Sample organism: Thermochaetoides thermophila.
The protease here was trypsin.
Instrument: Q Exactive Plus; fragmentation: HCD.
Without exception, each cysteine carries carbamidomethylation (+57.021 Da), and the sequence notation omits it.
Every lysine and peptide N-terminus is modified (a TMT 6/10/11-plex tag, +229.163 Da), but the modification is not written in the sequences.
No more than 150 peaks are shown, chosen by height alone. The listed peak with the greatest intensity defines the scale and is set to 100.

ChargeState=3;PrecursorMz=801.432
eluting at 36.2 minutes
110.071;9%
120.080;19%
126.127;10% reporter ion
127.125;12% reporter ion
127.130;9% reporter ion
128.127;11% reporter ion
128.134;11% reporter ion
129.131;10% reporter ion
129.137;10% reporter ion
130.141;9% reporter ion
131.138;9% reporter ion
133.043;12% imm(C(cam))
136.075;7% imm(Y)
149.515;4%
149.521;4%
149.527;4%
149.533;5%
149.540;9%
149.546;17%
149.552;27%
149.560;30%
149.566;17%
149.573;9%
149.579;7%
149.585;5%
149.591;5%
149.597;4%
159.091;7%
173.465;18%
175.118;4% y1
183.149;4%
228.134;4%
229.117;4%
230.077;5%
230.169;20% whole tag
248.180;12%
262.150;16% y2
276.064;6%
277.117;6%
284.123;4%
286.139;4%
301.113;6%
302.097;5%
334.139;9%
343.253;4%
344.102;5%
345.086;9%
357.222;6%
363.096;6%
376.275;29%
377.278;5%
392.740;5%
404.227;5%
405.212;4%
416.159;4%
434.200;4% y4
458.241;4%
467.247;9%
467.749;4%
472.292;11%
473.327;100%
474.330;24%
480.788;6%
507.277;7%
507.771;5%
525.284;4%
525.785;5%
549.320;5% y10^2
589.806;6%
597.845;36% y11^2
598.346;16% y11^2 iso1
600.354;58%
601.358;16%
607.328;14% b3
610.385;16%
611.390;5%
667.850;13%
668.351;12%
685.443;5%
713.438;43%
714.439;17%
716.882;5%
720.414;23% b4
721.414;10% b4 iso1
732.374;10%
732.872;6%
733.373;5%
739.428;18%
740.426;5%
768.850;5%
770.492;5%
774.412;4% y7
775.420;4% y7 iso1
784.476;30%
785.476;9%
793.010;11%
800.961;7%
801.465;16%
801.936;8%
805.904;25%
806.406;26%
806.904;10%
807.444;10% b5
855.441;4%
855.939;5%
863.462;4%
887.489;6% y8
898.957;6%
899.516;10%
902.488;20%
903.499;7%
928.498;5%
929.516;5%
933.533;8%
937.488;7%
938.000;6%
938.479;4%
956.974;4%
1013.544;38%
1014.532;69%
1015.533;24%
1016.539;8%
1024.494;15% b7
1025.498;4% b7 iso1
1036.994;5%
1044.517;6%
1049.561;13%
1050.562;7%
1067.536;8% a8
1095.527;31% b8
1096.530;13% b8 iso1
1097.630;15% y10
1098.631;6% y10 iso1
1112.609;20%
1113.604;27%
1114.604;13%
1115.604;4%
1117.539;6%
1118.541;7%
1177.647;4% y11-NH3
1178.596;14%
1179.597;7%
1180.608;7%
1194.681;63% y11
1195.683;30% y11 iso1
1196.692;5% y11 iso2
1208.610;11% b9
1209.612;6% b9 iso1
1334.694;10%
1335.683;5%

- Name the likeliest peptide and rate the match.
  DYVLSCGALPPLLNLLGDSR, probability 0.99

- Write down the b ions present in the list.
  b3, b4, b5, b7, b8 and b9.

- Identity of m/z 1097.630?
  The signal at m/z 1097.630 is annotated y10: the last 10 residues (PLLNLLGDSR), charge 1+.

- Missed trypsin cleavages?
  No, none.